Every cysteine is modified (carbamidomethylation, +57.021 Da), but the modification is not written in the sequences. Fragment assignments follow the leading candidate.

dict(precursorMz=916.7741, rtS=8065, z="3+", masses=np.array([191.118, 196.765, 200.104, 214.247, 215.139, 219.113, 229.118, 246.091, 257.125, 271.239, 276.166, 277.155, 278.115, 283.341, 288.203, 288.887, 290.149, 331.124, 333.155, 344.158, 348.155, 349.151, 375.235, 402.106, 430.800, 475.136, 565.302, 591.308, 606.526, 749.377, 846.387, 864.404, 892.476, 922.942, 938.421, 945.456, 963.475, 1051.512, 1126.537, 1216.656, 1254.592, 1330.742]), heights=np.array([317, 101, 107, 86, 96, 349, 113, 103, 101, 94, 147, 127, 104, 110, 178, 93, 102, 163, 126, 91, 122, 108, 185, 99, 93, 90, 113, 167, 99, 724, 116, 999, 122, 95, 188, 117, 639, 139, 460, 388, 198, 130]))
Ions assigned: 276.17 = y2 +TR; 375.24 = y3 +V; 591.31 = y5 +TD; 749.38 = y7 +GT; 864.40 = y8 +D; 963.48 = y9 +V; 1126.54 = y10 +Y; 1254.59 = y11 +Q; 215.14 = b2 +TL; 938.42 = b8; 1051.51 = b9 +L; 846.39 = y8-H2O; 945.46 = y9-H2O; 200.10 = AQ internal; 229.12 = EV internal; 246.09 = MN internal; 257.13 = GAQ internal; 277.16 = YL internal; 331.12 = DSGA internal; 344.16 = SGAQ internal
ID: TLSMNEVYLIDSGAQYVDGTTDVTR [highly likely, 90%]
Modified residues: none | Monoisotopic mass: 2747.2960 Da | Protein: Xaa-Pro aminopeptidase 1 (xpnpep1, A0A8C4GF36) | Position in protein: 441-465 | Organism: Dicentrarchus labrax | Order taken from the database: T1-L2, S3-Y8, I10-A14, G19-T20, T21-D22, T24-R25

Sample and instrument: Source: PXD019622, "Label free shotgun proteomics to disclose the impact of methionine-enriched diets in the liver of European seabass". The origin of the sample is Dicentrarchus labrax. Recorded for this sample: material: liver; time: 85 days of feeding. The protease used was trypsin. Acquired on Q Exactive.